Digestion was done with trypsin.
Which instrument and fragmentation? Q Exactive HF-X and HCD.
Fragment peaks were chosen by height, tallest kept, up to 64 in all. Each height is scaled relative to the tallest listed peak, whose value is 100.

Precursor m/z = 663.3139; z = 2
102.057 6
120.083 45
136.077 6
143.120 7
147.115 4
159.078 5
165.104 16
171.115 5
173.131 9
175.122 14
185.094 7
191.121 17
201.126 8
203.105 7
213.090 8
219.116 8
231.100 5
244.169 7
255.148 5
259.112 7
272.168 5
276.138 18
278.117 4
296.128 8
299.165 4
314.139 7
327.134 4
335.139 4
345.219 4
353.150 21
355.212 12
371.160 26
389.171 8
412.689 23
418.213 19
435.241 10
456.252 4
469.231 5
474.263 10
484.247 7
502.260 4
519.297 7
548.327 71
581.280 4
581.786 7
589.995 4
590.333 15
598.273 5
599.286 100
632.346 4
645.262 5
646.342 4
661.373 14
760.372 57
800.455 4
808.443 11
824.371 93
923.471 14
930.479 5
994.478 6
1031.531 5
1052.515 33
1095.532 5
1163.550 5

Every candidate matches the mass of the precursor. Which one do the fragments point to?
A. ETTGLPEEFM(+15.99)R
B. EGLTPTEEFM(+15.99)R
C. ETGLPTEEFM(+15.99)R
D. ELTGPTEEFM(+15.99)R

Selected: A, ETTGLPEEFM(+15.99)R. Matched b and y ions: 10 for A, 3 for B, 5 for C and 3 for D.

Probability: 0.99
Fragment matches:
102.057: a1
120.083: Imm-F
175.122: y1
203.105: a2
213.090: b2-18
231.100: b2
314.139: b3-18
371.160: b4-18
389.171: b4
412.689: y6^2
469.231: y3
474.263: a5
484.247: b5-18
502.260: b5
598.273: y4
760.372: y6-64
824.371: y6
930.479: y8-64
994.478: y8
1031.531: y9-64
1095.532: y9